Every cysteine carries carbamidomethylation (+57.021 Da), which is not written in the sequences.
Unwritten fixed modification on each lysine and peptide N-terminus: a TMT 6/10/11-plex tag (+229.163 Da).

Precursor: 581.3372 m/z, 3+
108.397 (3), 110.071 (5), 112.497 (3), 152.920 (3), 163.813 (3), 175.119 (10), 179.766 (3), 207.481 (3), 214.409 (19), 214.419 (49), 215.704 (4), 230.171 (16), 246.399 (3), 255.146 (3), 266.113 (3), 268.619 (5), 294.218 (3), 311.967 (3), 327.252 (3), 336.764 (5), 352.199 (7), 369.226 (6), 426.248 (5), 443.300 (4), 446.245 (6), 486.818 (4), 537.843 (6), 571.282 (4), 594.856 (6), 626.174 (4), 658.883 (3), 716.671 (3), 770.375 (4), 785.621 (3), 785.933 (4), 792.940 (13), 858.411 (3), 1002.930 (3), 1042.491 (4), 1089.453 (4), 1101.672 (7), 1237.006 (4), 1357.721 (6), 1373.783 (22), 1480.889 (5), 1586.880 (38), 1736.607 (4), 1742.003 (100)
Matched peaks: {"175.119": "y1", "369.226": "y3", "426.248": "y4", "770.375": "y7", "1042.491": "y10", "294.218": "b1++", "443.300": "b4++", "486.818": "b5++", "1101.672": "b6", "594.856": "b7++", "658.883": "b8++", "1373.783": "b9", "255.146": "y2-NH3", "352.199": "y3-NH3", "1742.003": "p", "230.171": "tag ion"}
Proposed peptide: KLGQSESQGPPR - firm, 99%
Formula: C69[13C]8H130N20[15N]2O23
Mass error: +0.5 ppm
Explained intensity: 47%
Backbone bonds with an ion: 9 of 11
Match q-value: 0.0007
Protein match: 26S proteasome non-ATPase regulatory subunit 9 (PSMD9, O00233)
Location: 123-134
Species: Homo sapiens
Order taken from the database: G3-Q4

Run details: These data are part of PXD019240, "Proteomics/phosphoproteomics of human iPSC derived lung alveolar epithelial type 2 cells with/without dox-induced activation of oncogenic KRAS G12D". The analysed material came from Homo sapiens. Experimental condition: strain: iPSC line with NKX2-1 GFP and SFTPC tdTomato reporters; material: iPSC-derived alveolar epithelial type 2 cells; genotype: doxycycline-inducible KRAS G12D in AAVS1; extract: whole proteome; tmt mix: doxycycline vs vehicle. The digesting enzyme was trypsin. Acquired on Q Exactive HF-X. Charge deconvolution was applied to those fragments whose charge was readable.